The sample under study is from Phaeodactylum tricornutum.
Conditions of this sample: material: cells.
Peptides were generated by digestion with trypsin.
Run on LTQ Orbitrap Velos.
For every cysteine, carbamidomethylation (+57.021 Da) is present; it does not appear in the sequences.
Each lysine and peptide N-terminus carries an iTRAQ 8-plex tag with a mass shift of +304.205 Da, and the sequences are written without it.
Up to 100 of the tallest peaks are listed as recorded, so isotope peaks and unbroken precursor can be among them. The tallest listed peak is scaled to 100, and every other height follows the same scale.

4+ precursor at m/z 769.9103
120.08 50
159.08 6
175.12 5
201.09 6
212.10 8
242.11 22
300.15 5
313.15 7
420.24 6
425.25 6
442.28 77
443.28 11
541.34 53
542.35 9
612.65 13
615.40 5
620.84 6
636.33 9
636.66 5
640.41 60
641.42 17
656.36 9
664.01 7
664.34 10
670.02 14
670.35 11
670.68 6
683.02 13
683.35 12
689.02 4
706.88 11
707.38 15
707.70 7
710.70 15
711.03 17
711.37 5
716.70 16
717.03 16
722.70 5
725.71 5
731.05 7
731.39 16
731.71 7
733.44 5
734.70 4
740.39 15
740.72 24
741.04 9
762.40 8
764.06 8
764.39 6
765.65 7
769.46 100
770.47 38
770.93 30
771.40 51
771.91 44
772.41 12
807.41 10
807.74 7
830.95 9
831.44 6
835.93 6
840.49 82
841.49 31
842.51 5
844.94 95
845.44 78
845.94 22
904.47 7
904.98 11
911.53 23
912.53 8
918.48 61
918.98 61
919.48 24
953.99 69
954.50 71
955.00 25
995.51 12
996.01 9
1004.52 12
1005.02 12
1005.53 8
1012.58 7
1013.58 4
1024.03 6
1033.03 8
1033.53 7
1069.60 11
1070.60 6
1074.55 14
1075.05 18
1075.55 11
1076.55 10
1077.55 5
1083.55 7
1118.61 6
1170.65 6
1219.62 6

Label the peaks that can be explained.
internal TG at 159.08, y1 at 175.12, internal AE at 201.09, internal GEL at 300.15, b1 at 420.24, y4-NH3 at 425.25, y4 at 442.28, y4 13C at 443.28, y5 at 541.34, y5 13C at 542.35, b9 2+ at 620.84, y6 at 640.41, y6 13C at 641.42, b10 2+ at 656.36, b11 2+ at 706.88, b4 at 733.44, b12-H2O 2+ at 762.40, p-NH3 4+ at 765.65, b13-H2O 2+ at 835.93, y8 at 840.49, y8 13C at 841.49, y8 13C2 at 842.51, b13 2+ at 844.94, b13 2+ 13C at 845.44, b13 2+ 13C2 at 845.94, y9 at 911.53, y9 13C at 912.53, b14 2+ at 918.48, b14 2+ 13C at 918.98, b14 2+ 13C2 at 919.48, b15 2+ at 953.99, b15 2+ 13C at 954.50, b15 2+ 13C2 at 955.00, b16-H2O 2+ at 995.51, b16-H2O 2+ 13C at 996.01, b16 2+ at 1004.52, b16 2+ 13C at 1005.02, y10 at 1012.58, y10 13C at 1013.58, b17-H2O 2+ at 1024.03, b17 2+ at 1033.03, y11 at 1069.60, y11 13C at 1070.60, b18-H2O 2+ at 1074.55, b18-H2O 2+ 13C at 1075.05, b18-H2O 2+ 13C2 at 1075.55, b18 2+ at 1083.55, y12 at 1170.65

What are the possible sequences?
DITVGELAHATEFFATGTAAEVVPVAR
Probability correct: 99%

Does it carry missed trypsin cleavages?
There are none.

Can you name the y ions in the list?
y1, y4, y5, y6, y8, y9, y10, y11 and y12.

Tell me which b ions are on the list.
b1, b4, b9, b10, b11, b13, b14, b15, b16, b17 and b18.